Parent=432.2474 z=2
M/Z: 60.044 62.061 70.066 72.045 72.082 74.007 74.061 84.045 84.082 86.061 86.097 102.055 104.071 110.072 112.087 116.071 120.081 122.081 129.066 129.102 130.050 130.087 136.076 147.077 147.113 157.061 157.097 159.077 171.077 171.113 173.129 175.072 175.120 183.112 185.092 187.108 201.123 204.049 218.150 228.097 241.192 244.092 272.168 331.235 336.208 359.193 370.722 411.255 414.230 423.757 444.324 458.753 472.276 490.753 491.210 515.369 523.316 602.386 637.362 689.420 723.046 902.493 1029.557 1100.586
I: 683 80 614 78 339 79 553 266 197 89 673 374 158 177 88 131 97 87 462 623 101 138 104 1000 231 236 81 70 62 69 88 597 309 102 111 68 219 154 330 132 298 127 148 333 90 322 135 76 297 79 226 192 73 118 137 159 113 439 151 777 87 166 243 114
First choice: SSSSAIIAK
Confidence in the match: 99%
Competing matches: none close
Formula: C36H66N10O14
Calculated mass: 862.4760 Da
Precursor error: +4.9 ppm
Bond coverage: 6 of 8
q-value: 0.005
Source protein: LisH domain-containing protein ARMC9 (ARMC9, Q7Z3E5)
Position in protein: 708-716
Neutral mass: 862.480 Da
Ions assigned:
60.044 a1
84.082 imm. K-NH3
86.097 imm. L/I
129.102 y1-H2O
130.087 y1-NH3
147.077 a2
147.113 y1
157.061 b2-H2O
159.077 internal SA
175.072 b2
201.123 y2-NH3
218.150 y2
244.092 b3-H2O
331.235 y3
336.208 y7-H2O(2+)
359.193 internal SSAI
444.324 y4
602.386 y6
689.420 y7

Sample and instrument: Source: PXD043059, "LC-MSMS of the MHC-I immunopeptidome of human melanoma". The sample comes from Homo sapiens. Sample conditions: extract: MHC class I immunoprecipitated peptides. The peptides were measured without protease digestion. Acquired on orbitrap.